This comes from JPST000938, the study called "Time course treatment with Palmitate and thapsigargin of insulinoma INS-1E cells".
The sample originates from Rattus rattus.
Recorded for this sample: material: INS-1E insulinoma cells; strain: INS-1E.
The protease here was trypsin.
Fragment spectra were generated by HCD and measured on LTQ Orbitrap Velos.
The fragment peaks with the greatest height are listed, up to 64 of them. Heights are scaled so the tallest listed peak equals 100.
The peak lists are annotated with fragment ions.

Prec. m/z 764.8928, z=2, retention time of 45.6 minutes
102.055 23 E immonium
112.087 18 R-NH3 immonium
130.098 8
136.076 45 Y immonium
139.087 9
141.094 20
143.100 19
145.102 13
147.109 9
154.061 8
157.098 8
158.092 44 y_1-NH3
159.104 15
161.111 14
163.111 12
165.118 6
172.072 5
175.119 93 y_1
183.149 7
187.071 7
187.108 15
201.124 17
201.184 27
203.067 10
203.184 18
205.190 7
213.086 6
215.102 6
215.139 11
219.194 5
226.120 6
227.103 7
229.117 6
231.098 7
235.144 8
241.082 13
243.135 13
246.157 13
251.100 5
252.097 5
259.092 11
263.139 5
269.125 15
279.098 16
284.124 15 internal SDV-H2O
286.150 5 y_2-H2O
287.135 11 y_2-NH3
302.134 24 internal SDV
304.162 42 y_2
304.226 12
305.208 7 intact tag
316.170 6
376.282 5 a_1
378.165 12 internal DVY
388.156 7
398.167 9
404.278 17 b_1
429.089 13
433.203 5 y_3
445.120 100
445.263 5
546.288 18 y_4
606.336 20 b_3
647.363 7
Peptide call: (+304.21)-VSDVYDIEER (near certain, 99%)
Modified residues: an iTRAQ 8-plex tag on the N-terminus; Elemental formula: C59[13C]7H105N16[15N]O24; Theoretical neutral mass: 1527.7724 Da; Explained intensity: 41%; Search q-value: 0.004; Source protein: Myosin light chain kinase, smooth muscle (Mylk, D3ZFU9)